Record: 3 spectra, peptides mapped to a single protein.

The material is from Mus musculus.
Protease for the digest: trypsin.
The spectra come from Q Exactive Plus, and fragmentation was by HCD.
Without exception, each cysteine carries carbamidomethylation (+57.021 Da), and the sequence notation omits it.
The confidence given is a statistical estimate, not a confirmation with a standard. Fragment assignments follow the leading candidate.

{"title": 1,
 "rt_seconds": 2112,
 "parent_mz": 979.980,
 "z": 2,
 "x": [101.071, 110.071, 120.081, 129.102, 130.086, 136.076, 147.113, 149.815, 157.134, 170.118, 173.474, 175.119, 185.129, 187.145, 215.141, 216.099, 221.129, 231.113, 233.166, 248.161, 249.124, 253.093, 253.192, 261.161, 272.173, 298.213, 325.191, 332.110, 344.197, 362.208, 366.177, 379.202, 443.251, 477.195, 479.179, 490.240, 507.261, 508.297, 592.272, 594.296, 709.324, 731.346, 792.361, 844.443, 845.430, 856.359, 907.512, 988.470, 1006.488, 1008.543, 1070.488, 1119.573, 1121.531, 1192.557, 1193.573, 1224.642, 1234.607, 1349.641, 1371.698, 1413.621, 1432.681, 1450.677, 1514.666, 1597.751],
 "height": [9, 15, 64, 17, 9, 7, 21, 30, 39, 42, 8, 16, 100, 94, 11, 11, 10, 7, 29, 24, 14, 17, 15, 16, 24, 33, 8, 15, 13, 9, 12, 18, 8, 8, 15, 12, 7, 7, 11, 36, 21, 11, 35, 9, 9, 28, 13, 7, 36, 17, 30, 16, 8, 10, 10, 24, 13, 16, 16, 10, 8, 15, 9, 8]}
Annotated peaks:
| m/z | ion |
|---|---|
| 101.071 | imm Q |
| 120.081 | imm F |
| 129.102 | y1-H2O |
| 130.086 | y1-NH3 |
| 147.113 | y1 |
| 157.134 | a2 |
| 185.129 | b2 |
| 248.161 | y2 |
| 298.213 | b3 |
| 332.110 | int TDD |
| 344.197 | int IFT-H2O |
| 362.208 | int IFT |
| 379.202 | y3 |
| 443.251 | int DIK(hib) |
| 479.179 | int FTDD |
| 507.261 | y4 |
| 594.296 | y5 |
| 709.324 | y6 |
| 792.361 | y7-CH4SO |
| 856.359 | y7 |
| 1006.488 | y8-CH4SO |
| 1070.488 | y8 |
| 1119.573 | y9-CH4SO |
| 1234.607 | y10-CH4SO |
| 1413.621 | y11 |
| 1450.677 | y12-CH4SO |
| 1514.666 | y12 |
| 1597.751 | y13-CH4SO |
Ranking:
1. LAIFTDDIK(hib)M(ox)DSQMTK - 90%

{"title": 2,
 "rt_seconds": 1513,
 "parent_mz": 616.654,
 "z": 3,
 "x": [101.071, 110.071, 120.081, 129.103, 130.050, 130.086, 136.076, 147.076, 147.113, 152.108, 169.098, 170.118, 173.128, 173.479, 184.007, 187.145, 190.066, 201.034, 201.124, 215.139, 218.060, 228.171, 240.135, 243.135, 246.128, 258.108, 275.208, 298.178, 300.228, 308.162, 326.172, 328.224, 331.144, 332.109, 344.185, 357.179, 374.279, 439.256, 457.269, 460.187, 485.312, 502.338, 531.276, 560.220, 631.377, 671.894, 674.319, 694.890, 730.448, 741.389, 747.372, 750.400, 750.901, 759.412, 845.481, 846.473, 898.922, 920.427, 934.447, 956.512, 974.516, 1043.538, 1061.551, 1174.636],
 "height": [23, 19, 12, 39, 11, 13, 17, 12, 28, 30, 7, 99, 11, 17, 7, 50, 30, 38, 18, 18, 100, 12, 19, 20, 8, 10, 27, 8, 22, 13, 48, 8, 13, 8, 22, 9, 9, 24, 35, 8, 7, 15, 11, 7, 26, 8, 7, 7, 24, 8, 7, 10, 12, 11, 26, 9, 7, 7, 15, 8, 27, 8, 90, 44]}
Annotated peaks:
| m/z | ion |
|---|---|
| 101.071 | imm Q |
| 129.103 | y1-H2O |
| 130.086 | y1-NH3 |
| 147.113 | y1 |
| 173.128 | int LS-CO |
| 190.066 | a2 |
| 201.124 | int LS |
| 215.139 | int IE-CO |
| 218.060 | b2 |
| 228.171 | int VK |
| 243.135 | int IE |
| 258.108 | int EQ |
| 275.208 | y2 |
| 300.228 | int K(hib)L-CO |
| 326.172 | int EK(hib)-H2O |
| 328.224 | int K(hib)L |
| 331.144 | b3 |
| 332.109 | int SED |
| 344.185 | int EK(hib) |
| 357.179 | int VEQ |
| 374.279 | y3 |
| 439.256 | int IEK(hib)-H2O |
| 457.269 | int IEK(hib) |
| 460.187 | b4 |
| 485.312 | y4-NH3 |
| 502.338 | y4 |
| 531.276 | y9²⁺ |
| 631.377 | y5 |
| 674.319 | b5 |
| 694.890 | y11²⁺ |
| 730.448 | y6 |
| 750.400 | y12-H2O²⁺ |
| 750.901 | y12-NH3²⁺ |
| 759.412 | y12²⁺ |
| 845.481 | y7 |
| 956.512 | y8-H2O |
| 974.516 | y8 |
| 1043.538 | y9-H2O |
| 1061.551 | y9 |
| 1174.636 | y10 |
Ranking:
1. GCIEK(hib)LSEDVEQVKK - 90%

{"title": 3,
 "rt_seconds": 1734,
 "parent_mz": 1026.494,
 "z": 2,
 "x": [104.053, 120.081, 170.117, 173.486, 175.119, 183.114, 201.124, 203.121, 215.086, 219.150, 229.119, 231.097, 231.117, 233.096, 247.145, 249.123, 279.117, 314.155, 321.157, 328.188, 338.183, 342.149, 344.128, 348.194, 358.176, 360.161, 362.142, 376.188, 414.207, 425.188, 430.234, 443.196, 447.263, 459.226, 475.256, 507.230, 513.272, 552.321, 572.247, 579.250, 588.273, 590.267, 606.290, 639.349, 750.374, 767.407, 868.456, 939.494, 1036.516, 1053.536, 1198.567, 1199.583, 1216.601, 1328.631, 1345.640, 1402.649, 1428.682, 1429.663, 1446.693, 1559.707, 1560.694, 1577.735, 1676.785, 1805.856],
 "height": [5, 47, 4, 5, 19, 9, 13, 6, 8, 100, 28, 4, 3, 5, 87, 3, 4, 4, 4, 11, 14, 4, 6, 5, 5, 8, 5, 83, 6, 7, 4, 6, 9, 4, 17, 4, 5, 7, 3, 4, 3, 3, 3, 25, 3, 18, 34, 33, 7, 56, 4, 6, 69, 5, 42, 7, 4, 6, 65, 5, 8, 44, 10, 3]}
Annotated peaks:
| m/z | ion |
|---|---|
| 104.053 | imm M |
| 120.081 | imm F |
| 175.119 | y1 |
| 201.124 | int VE-CO |
| 203.121 | int VM-CO |
| 215.086 | int MT-H2O |
| 219.150 | a2 |
| 229.119 | int VE |
| 231.097 | int TE |
| 231.117 | int VM |
| 233.096 | int MT |
| 247.145 | b2 |
| 321.157 | y2-NH3 |
| 328.188 | int VEV |
| 338.183 | y2 |
| 342.149 | int EVM-H2O |
| 344.128 | int MTE-H2O |
| 348.194 | a3 |
| 358.176 | b3-H2O |
| 360.161 | int EVM |
| 362.142 | int MTE |
| 376.188 | b3 |
| 430.234 | int QSK(hib) |
| 447.263 | a4 |
| 459.226 | int VEVM |
| 475.256 | b4 |
| 552.321 | y3 |
| 639.349 | y4 |
| 750.374 | y5-NH3 |
| 767.407 | y5 |
| 868.456 | y6 |
| 939.494 | y7 |
| 1036.516 | y8-NH3 |
| 1053.536 | y8 |
| 1199.583 | y9-NH3 |
| 1216.601 | y9 |
| 1328.631 | y10-NH3 |
| 1345.640 | y10 |
| 1428.682 | y11-H2O |
| 1429.663 | y11-NH3 |
| 1446.693 | y11 |
| 1559.707 | y12-H2O |
| 1560.694 | y12-NH3 |
| 1577.735 | y12 |
| 1676.785 | y13 |
| 1805.856 | y14 |
Ranking:
1. FVEVMTEYNATQSK(hib)YR - 90%

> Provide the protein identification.
Syntaxin-1B (Stx1b, P61264).

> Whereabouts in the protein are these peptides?
GCIEKLSEDVEQVKK (41-55), FVEVMTEYNATQSKYR (126-141), LAIFTDDIKMDSQMTK (173-188).

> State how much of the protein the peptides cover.
A total of 47 of 288 residues (16%).